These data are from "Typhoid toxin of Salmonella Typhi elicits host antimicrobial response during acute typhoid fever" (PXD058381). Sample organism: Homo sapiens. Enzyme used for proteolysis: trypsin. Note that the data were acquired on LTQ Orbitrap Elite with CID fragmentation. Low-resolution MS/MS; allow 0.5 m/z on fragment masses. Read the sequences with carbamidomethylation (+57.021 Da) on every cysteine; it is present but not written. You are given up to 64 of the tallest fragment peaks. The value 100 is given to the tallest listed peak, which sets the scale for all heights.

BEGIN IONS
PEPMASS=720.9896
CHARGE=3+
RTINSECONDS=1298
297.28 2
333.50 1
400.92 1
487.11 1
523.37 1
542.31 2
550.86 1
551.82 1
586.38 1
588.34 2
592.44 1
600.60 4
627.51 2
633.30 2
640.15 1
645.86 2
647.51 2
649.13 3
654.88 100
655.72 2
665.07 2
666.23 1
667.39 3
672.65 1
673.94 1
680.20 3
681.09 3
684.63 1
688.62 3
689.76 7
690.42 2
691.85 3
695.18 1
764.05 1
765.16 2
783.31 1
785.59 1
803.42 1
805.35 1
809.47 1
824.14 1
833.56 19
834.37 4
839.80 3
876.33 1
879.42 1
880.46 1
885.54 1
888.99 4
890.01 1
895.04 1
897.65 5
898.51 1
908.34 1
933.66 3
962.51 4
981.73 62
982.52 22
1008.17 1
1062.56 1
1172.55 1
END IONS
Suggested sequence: unknown
Observed mass: 2159.947 Da